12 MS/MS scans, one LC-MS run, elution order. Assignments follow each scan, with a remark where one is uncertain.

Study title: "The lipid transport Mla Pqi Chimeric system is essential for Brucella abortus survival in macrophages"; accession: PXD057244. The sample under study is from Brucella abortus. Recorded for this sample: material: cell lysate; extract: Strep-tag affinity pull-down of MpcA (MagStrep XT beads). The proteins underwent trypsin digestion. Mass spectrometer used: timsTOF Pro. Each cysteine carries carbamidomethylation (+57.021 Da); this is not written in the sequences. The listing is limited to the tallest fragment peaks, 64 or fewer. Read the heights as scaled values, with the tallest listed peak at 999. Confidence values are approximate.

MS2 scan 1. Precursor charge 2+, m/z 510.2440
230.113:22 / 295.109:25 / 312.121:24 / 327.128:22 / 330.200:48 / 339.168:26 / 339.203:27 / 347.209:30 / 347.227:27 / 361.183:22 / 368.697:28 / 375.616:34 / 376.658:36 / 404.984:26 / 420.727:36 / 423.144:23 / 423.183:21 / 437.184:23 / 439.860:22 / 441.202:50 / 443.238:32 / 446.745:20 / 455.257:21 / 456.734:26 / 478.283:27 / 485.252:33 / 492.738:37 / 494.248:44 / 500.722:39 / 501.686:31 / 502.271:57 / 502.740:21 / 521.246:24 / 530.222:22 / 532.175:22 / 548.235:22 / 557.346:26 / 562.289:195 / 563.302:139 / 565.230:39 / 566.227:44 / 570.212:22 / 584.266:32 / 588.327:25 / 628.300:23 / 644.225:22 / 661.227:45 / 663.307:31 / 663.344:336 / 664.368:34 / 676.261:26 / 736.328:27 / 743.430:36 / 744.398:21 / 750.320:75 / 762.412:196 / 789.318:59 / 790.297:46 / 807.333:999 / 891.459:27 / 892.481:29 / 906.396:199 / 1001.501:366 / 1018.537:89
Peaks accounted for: no ion series assigned
Possible sequences: unassigned

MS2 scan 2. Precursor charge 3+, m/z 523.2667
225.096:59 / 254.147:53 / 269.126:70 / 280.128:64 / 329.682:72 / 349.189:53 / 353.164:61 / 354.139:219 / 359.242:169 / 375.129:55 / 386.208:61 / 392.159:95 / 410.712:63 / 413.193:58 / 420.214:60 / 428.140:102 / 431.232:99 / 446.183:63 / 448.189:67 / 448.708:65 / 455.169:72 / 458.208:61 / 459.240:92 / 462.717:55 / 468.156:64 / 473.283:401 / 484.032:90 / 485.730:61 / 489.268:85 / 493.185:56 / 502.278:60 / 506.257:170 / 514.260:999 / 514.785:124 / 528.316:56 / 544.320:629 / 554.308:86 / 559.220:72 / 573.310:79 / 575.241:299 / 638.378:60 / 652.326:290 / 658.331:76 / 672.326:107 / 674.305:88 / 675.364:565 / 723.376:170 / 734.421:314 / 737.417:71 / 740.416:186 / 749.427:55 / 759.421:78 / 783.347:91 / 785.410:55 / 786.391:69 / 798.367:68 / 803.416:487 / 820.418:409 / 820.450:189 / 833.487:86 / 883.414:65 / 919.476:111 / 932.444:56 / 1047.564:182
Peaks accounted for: [(652.326, "y6"), (723.376, "y7 +A"), (820.418, "y8 +P"), (410.712, "y8^2")]
Possible sequences:
* [Acetyl]-TQILYSPASPYSAK, 60%
Probable second peptide in the scan: QNQMANAIR (2+), giving y3 359.242, y4 473.283, y5 544.320, y6 675.364, y7 803.416

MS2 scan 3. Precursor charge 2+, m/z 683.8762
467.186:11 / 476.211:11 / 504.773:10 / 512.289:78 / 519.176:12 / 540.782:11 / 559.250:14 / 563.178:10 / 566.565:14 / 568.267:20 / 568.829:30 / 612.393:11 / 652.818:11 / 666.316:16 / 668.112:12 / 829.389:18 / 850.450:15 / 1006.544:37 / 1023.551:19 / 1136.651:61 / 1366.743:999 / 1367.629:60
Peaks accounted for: [(612.393, "y5"), (512.289, "y10^2"), (1136.651, "y11 +I"), (568.829, "y11^2"), (1006.544, "y10-NH3"), (1366.743, "precursor")]
Possible sequences:
* TEIPAGGEAPIRR, 90%
Mass error: +1.0 ppm; Order not shown by the fragments: T1-E2, P4-E8, A9-R13

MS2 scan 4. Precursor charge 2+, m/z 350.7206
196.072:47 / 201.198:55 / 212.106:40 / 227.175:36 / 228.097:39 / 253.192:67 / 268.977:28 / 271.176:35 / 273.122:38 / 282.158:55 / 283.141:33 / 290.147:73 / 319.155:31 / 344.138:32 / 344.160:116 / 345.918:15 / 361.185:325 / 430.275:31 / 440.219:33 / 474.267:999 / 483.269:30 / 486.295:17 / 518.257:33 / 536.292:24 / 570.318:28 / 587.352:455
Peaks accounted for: no ion series assigned
Possible sequences: unknown

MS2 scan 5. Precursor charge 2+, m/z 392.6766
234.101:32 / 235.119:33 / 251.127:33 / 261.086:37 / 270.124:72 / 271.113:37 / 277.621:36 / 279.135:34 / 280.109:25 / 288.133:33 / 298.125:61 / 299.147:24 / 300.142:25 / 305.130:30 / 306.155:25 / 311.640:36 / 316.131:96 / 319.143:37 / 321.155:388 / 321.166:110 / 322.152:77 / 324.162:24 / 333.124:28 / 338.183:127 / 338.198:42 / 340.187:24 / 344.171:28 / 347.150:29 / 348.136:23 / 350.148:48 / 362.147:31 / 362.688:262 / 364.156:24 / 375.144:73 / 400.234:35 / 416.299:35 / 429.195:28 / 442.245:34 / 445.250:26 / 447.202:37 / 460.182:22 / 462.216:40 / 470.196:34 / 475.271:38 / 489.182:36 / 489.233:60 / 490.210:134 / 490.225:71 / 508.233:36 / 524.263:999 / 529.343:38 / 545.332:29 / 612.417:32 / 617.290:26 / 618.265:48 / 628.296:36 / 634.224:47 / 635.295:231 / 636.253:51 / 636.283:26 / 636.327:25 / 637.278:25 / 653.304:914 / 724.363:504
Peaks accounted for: no ion series assigned
Possible sequences: no confident match

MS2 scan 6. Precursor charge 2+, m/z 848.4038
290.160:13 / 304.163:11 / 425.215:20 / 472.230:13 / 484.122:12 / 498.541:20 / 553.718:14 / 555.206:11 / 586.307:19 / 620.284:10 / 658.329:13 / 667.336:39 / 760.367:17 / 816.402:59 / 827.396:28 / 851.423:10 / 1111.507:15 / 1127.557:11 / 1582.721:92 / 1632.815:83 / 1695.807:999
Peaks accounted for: [(425.215, "y3 +YSR"), (667.336, "y5 +EI"), (1111.507, "y11"), (620.284, "y12^2 +Q"), (1582.721, "y15 +PM[Oxidation]V"), (827.396, "b9"), (816.402, "precursor-CH4SO^2"), (1695.807, "precursor")]
Possible sequences:
* IPM[Oxidation]VQGGGASDEIYSR, 90%
Mass error: -0.2 ppm; Order not shown by the fragments: P2-V4, G6-A9, S10-D11, E12-I13, Y14-R16

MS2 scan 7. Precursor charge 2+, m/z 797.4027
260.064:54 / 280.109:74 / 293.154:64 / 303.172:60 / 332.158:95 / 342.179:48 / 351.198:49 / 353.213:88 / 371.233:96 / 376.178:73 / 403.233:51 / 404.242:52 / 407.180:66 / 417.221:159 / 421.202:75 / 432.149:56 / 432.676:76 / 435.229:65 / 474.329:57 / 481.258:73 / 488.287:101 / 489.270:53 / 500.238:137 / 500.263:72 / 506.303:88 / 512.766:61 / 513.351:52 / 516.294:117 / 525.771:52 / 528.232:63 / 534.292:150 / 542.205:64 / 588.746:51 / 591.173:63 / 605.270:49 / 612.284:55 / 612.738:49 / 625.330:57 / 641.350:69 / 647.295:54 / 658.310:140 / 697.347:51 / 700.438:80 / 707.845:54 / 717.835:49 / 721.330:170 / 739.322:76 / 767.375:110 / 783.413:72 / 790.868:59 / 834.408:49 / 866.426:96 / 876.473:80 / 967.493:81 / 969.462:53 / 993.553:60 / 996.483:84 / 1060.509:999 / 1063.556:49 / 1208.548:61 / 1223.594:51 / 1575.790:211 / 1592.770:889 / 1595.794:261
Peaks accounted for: [(721.330, "y6"), (834.408, "y7 +I"), (1060.509, "y9 +PE"), (1223.594, "y10 +Y"), (612.284, "y10^2"), (371.233, "b4"), (534.292, "b5 +Y"), (647.295, "y11-NH3^2"), (353.213, "b4-H2O")]
Possible sequences:
* LAVSYPEIAEM[Oxidation]QAR, 90%
Mass error: +2.5 ppm; Order not shown by the fragments: L1-S4, P6-E7, A9-R14

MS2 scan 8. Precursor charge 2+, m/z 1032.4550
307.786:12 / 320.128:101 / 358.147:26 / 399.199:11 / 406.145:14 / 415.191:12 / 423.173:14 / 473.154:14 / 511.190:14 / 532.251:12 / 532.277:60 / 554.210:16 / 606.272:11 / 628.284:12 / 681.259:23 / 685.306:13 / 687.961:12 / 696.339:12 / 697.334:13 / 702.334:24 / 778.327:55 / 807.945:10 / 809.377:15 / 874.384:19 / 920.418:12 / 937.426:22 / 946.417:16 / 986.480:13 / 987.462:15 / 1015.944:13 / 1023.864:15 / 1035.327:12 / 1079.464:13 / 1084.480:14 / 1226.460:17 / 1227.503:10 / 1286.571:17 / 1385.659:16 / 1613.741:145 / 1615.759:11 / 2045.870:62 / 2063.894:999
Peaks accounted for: [(532.277, "y5"), (986.480, "y9"), (1286.571, "y12 +AND"), (1385.659, "y13 +V"), (1613.741, "y15 +PM"), (946.417, "y17^2 +FM"), (320.128, "b3 +GDF"), (778.327, "b7"), (1084.480, "y10-NH3"), (937.426, "y17-H2O^2"), (2063.894, "precursor"), (628.284, "int. PMVAND")]
Possible sequences:
* GDFMPMVANDGPHYGDNVK, 90%
Mass error: +3.8 ppm; Order not shown by the fragments: G1-D2, P5-M6, A8-D10, G11-Y14, G15-K19

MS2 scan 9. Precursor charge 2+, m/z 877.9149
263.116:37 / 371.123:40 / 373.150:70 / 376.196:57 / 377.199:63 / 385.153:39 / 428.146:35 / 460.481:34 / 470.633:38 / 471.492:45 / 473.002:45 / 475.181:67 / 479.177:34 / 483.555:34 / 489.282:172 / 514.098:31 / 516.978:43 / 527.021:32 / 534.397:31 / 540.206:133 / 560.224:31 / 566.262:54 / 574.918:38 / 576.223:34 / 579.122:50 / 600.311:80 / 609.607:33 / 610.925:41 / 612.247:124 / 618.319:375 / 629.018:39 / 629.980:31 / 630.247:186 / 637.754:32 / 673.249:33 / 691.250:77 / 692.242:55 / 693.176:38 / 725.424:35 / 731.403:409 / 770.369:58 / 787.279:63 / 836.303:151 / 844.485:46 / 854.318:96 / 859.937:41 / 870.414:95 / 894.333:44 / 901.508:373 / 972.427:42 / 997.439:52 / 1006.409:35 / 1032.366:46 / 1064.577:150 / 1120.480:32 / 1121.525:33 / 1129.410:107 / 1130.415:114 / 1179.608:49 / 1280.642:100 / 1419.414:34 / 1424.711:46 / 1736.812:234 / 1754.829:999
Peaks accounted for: no ion series assigned
Possible sequences: no peptide assigned
Seems to contain ions of: NTDGSTDYGILQINSR (2+), giving y3 376.196, b5 475.181, b6 576.223, b7 691.250, b8 854.318

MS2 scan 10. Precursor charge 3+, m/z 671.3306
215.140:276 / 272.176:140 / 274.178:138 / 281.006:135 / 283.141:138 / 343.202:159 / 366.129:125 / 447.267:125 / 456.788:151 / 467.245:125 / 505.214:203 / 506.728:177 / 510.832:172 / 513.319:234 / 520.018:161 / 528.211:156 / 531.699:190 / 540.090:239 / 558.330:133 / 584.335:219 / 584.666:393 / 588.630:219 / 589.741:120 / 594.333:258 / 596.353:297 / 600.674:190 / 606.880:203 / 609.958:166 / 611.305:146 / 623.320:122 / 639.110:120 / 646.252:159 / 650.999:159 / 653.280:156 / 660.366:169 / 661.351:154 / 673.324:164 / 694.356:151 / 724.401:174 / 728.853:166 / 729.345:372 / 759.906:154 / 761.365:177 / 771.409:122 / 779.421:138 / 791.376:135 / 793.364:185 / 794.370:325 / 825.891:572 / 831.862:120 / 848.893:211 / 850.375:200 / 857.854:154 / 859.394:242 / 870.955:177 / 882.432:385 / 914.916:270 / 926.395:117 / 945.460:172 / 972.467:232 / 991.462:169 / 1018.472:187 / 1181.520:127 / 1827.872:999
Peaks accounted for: [(272.176, "y2 +PR"), (513.319, "y4 +QI"), (1018.472, "y8"), (1181.520, "y9 +Y"), (728.853, "y11^2 +FK"), (793.364, "y12^2 +E"), (1827.872, "y14 +LE"), (609.958, "y14^3"), (596.353, "y5-CH4SO"), (848.893, "y13-H2O^2")]
Possible sequences:
* ALLEEFKYDNEM[Oxidation]QIPR, 90%
Mass error: -1.0 ppm; Order not shown by the fragments: A1-L2, L3-E4, F6-K7, D9-M12, Q13-I14, P15-R16

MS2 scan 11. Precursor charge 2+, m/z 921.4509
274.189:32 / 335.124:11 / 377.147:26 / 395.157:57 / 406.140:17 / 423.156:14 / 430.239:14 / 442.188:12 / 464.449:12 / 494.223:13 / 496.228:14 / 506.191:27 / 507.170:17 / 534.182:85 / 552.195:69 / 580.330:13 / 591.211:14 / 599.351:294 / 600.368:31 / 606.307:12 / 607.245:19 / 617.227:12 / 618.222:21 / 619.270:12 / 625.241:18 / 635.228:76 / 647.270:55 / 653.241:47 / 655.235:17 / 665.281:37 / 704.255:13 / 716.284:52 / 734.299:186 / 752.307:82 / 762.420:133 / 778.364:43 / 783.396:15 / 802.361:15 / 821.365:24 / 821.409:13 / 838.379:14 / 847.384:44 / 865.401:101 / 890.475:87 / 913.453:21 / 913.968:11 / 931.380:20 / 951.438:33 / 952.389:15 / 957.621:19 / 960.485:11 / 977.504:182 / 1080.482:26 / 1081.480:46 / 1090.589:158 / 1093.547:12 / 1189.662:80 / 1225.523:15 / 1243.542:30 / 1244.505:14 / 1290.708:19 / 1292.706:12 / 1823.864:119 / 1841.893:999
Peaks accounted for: no ion series assigned
Possible sequences: unassigned

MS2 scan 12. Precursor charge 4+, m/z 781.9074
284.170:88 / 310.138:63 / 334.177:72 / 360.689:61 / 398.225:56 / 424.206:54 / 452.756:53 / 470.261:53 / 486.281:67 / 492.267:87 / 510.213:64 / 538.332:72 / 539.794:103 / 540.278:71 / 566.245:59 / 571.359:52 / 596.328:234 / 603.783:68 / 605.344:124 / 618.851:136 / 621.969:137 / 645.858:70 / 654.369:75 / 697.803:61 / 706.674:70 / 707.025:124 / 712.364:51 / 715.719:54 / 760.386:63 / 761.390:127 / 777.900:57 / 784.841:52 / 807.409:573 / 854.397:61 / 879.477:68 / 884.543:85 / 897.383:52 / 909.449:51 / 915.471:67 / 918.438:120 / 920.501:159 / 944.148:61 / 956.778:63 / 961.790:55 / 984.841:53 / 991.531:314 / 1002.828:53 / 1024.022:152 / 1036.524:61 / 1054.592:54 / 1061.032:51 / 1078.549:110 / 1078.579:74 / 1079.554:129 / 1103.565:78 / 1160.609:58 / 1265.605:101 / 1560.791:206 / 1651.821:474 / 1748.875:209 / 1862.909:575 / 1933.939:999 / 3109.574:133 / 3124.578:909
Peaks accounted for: no ion series assigned
Possible sequences: unknown